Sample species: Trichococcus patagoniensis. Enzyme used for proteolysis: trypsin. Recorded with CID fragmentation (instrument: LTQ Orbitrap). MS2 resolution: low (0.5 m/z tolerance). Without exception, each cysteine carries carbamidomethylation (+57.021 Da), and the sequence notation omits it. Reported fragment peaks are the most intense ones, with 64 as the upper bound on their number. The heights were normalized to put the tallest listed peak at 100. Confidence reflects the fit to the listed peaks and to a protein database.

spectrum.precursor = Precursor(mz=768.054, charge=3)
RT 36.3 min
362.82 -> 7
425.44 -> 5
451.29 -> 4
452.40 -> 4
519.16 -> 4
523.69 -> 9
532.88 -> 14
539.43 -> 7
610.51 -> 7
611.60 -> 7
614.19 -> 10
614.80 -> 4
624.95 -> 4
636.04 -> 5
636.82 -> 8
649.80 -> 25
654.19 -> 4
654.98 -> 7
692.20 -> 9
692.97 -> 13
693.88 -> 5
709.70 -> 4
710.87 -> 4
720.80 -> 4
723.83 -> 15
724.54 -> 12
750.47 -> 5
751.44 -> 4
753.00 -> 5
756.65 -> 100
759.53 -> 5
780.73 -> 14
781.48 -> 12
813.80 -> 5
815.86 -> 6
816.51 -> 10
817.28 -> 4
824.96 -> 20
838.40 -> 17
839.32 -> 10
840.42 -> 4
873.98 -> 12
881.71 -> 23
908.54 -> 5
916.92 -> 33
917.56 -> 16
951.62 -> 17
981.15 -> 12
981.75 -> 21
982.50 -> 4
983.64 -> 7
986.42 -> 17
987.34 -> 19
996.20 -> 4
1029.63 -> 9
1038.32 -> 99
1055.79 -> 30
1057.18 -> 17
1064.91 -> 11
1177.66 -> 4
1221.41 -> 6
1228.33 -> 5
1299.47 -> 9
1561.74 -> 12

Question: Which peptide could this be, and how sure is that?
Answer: QVLEAIQHYYAFDNANIHR, 99%

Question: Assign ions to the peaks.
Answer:
  1038.32 y17++
  916.92 y15++
  1055.79 b18-H2O++
  649.80 b11-H2O++
  881.71 y14++
  981.75 y16++
  824.96 y13++
  987.34 b17-H2O++ or b17-NH3++
  986.42 y8
  723.83 b12-NH3++ or b12-H2O++
  532.88 b9-H2O++
  724.54 y6
  1064.91 b18++
  614.19 b10-H2O++
  692.20 y11++
  362.82 y6++
  539.43 y4
  815.86 y13-H2O++
  654.19 b6
  996.20 b17++

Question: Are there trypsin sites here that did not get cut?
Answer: No site was missed.

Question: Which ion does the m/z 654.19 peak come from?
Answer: m/z 654.19 is labelled b6, which refers to the first 6 residues (QVLEAI), charge 1+.

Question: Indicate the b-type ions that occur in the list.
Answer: b6, b17 and b18.